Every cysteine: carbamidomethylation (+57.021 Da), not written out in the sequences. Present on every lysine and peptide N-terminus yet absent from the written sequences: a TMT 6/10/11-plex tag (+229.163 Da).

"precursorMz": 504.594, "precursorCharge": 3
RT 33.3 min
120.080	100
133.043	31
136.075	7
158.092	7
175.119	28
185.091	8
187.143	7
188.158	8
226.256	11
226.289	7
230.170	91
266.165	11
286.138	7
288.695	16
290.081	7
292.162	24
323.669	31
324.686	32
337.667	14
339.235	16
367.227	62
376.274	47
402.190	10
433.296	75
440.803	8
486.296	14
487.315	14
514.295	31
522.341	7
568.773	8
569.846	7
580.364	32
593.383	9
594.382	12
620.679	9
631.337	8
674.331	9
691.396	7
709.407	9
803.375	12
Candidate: HFCEEFGK
Chance of being right: 0.99
Formula: C63[13C]8H104N14[15N]2O18S; Calculated monoisotopic mass: 1510.7644 Da; Matched intensity: 66%; Protein match: Heat shock 70 kDa protein 4 (HSPA4, P34932); Taxon: Homo sapiens; Measured neutral mass: 1510.760 Da; Residues the ladder does not order: none
Annotated peaks:
ion	m/z
y(1)	376.274
y(2)	433.296
y(3)	580.364
y(4)	709.407
b(1)	367.227
b(2)	514.295
b(3)	674.331
b(3) 2+	337.667
b(4)	803.375
b(4) 2+	402.190
y(4)-H2O	691.396
a(1)	339.235
a(2)	486.296
int(CE)	290.081
immonium F	120.080
immonium C(cam)	133.043
intact tag	230.170

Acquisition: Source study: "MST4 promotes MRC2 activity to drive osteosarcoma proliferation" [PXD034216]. Origin (species): Homo sapiens. Sample conditions: strain: SaOS-2; material: osteosarcoma cells; tmt mix: MST4 overexpression and empty vector control, three replicates each. The protease used was trypsin. Instrument used: Orbitrap Fusion. Fragmentation used: HCD.